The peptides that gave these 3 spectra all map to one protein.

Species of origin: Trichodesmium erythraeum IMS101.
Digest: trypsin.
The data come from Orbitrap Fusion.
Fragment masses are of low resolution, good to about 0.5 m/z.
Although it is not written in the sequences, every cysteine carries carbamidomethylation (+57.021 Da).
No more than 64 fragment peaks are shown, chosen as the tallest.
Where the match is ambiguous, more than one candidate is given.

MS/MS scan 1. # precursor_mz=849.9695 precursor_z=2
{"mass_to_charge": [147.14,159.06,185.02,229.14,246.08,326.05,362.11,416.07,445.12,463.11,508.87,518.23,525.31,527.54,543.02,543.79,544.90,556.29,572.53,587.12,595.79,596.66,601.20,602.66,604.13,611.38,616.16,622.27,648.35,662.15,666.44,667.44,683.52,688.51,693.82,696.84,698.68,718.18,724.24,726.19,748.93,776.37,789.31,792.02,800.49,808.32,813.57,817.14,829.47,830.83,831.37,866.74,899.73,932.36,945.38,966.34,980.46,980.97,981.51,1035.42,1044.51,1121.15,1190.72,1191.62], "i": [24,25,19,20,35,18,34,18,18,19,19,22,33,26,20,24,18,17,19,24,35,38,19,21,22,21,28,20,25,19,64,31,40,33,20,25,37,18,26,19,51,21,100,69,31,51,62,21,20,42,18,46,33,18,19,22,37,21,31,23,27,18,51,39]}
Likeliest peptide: DYTEPLGEKPPLLVK
Conf.: near certain
Not ruled out: none in contention
Matched peaks:
y6: 666.44
y11: 1190.72
y11 13C: 1191.62
y9: 980.46
y2: 246.08
y11++: 595.79
b3-H2O: 362.11
y6 13C: 667.44
y6-H2O: 648.35
y1: 147.14
b7: 776.37
y2-NH3: 229.14

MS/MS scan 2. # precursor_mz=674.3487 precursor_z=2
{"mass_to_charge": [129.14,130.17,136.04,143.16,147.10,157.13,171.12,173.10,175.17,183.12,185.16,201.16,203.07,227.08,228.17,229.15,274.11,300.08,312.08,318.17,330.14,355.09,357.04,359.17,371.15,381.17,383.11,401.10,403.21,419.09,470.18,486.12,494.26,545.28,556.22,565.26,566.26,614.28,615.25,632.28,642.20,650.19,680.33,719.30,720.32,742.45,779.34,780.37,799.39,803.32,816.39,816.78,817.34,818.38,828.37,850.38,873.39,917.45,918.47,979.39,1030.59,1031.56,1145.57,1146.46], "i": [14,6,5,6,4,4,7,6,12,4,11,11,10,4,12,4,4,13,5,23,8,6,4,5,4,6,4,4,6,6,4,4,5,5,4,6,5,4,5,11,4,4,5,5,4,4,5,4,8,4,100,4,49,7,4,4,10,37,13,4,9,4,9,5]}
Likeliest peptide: TTDITPSPFNVR
Conf.: near certain
Not ruled out: none in contention
Matched peaks:
y7: 816.39
y8: 917.45
b3: 318.17
y8 13C: 918.47
b3-H2O: 300.08
y1 or a2: 175.17
b2-H2O: 185.16
y5: 632.28
b2: 203.07
y10: 1145.57
y9: 1030.59
y7-NH3: 799.39
a4: 403.21
y6: 719.30
y10 13C: 1146.46
y1-H2O: 157.13
y2: 274.11
y5-H2O: 614.28
y9 13C: 1031.56
y3-NH3: 371.15

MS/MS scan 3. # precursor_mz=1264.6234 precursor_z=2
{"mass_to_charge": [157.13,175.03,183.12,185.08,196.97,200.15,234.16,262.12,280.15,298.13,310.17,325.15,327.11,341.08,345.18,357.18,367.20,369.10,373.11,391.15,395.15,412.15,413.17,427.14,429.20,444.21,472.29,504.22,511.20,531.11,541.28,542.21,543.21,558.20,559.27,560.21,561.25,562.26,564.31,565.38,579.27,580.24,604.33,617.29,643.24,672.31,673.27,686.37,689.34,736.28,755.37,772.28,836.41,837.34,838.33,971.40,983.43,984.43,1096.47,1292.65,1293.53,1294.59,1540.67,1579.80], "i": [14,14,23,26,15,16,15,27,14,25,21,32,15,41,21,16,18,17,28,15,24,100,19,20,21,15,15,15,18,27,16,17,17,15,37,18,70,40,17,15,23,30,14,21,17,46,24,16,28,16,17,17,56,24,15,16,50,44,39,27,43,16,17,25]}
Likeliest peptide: SPINFTESLSCPVIFFQGLEDK
Conf.: near certain
Not ruled out: none in contention
Matched peaks:
b4: 412.15
y5: 561.25
y7: 836.41
y8: 983.43
y6-NH3: 672.31
y9: 1096.47
b5: 559.27
y3-H2O: 373.11
y6: 689.34
y2: 262.12
y11: 1292.65
b2: 185.08
b3: 298.13
y6-NH3 13C: 673.27
y7 13C: 837.34
b4-NH3: 395.15
b4 13C: 413.17
b5 13C: 560.21
b6-NH3: 643.24
y5-H2O: 543.21
b7-NH3: 772.28
b5-NH3: 542.21
b5-H2O: 541.28
b9-H2O: 971.40
y3: 391.15
y4: 504.22
b3-H2O: 280.15
a2: 157.13

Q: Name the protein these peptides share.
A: Peptidase S9, prolyl oligopeptidase active site region (Tery_1371, Q115Z2).

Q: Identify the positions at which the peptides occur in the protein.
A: TTDITPSPFNVR (60-71), DYTEPLGEKPPLLVK (396-410), SPINFTESLSCPVIFFQGLEDK (553-574).

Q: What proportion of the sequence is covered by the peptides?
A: 8% coverage, from 49 of 644 residues.